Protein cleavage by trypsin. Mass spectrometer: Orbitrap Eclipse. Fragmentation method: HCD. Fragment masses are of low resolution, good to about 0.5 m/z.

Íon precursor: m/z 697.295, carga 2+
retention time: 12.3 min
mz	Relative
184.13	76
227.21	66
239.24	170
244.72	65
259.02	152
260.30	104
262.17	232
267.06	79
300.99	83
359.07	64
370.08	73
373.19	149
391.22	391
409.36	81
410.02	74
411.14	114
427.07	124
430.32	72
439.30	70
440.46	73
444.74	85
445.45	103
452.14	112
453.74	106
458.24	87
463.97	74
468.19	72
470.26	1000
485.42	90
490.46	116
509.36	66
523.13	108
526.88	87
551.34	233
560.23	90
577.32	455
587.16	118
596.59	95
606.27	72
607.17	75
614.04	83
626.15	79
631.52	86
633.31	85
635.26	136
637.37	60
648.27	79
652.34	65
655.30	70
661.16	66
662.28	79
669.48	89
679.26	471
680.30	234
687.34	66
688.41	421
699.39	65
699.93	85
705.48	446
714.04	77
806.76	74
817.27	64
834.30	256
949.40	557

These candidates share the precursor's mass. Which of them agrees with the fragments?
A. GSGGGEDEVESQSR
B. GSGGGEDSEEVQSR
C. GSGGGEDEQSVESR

(C)
The number of matched b and y ions is 9 for A, 7 for B and 12 for C.

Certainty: high
Marked peaks: 184.13 b3-H2O, 259.02 b4, 262.17 y2, 373.19 y3-H2O, 391.22 y3, 427.07 b6-H2O, 490.46 y4, 560.23 b7, 577.32 y5, 687.34 y6-H2O, 688.41 parent-H2O²⁺, 705.48 y6, 817.27 b9, 834.30 y7, 949.40 y8